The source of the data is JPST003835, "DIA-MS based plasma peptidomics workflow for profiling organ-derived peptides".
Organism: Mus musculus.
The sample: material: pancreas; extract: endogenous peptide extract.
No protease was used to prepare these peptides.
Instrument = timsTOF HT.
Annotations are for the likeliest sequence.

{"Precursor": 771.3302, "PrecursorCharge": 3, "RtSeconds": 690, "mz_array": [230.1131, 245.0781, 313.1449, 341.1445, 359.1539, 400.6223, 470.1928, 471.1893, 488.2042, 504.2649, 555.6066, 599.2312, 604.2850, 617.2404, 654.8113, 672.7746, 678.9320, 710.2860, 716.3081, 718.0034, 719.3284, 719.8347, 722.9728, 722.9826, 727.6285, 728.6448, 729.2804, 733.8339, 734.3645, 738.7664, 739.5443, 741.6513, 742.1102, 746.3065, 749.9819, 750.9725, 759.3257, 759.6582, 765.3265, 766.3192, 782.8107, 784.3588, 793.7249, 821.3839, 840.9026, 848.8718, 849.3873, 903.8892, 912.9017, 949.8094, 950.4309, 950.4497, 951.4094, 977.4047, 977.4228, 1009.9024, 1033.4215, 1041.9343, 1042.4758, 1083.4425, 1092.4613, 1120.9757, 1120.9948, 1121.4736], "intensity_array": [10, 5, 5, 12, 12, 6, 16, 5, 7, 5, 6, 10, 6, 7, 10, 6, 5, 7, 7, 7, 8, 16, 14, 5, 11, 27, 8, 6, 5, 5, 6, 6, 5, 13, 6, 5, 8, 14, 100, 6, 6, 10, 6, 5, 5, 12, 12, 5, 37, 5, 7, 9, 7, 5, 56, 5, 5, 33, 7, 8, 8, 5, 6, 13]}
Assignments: b3 230.1131; int. DE 245.0781; b4-H2O 341.1445; b4 359.1539; b5-H2O 470.1928; b5 488.2042; y4 504.2649; b6-H2O 599.2312; y10++ 604.2850; b6 617.2404; y11++ 654.8113; b12-H2O++ 672.7746; y12++ 719.3284; y18+++ 728.6448; y6 734.3645; b13++ 746.3065; precursor-H2O+++ 765.3265; y7 821.3839; y15-H2O++ 903.8892; y15++ 912.9017; y8 950.4309; y16++ 977.4228; y17-NH3++ 1033.4215; y17++ 1041.9343; y18-H2O++ 1083.4425; y18++ 1092.4613; y19++ 1120.9757; y19++ isotope 1121.4736
Putative IDs:
#1 AGTEEEEEETEKESTEKDEL, probability 99%
PTMs: none | Molecular formula: C92H146N22O47 | Mass error: -1.0 ppm | Explained intensity: 62% | Source protein: Endoplasmin (Hsp90b1, P08113) | Protein's organism: Mus musculus